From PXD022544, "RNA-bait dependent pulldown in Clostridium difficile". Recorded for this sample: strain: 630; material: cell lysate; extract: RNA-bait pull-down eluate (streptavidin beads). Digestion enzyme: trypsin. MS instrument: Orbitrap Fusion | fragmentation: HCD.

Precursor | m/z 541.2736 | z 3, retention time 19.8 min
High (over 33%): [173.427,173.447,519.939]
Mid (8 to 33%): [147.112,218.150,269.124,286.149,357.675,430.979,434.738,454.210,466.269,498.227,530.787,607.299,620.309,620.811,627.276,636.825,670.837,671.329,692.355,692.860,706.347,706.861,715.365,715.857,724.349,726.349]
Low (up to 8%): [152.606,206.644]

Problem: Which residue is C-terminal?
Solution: Lysine, written K.

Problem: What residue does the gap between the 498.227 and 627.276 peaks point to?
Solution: The spacing comes out at 129.049. That corresponds to glutamate (E), residue mass 129.043.

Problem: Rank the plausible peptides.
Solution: ERPDEIRPYTM[+15.9949]AK
Confidence: very high

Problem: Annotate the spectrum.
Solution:
m/z 147.112: y1
m/z 218.150: y2
m/z 726.349: y6
m/z 620.309: y10(2+)
m/z 286.149: b2
m/z 498.227: b4
m/z 627.276: b5
m/z 269.124: b2-17
m/z 620.811: b10-17(2+)
m/z 519.939: precursor-64(3+)